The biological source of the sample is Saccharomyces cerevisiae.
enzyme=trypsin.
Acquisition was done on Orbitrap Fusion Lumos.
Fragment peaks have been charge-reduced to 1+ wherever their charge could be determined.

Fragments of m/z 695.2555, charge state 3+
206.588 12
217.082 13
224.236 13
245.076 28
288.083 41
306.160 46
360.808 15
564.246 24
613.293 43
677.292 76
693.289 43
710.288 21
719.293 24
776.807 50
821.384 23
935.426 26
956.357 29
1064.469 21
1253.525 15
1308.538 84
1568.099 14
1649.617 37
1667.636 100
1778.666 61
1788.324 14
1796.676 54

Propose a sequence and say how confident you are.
{"DGDEDDEDEENKEEEMR": 0.99}

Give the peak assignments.
m/z 217.08: int DE-CO
m/z 245.08: int DE
m/z 288.08: b3
m/z 306.16: y2
m/z 564.25: y4
m/z 693.29: y5
m/z 710.29: y11-H2O²⁺
m/z 719.29: y11²⁺
m/z 776.81: y12²⁺
m/z 821.38: y6
m/z 935.43: y7
m/z 956.36: y15²⁺
m/z 1064.47: y8
m/z 1308.54: y10
m/z 1649.62: y13-H2O
m/z 1667.64: y13
m/z 1778.67: y14-H2O
m/z 1796.68: y14

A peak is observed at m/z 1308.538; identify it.
m/z 1308.538 is assigned as y10, that is, the last 10 residues (DEENKEEEMR), charge 1+.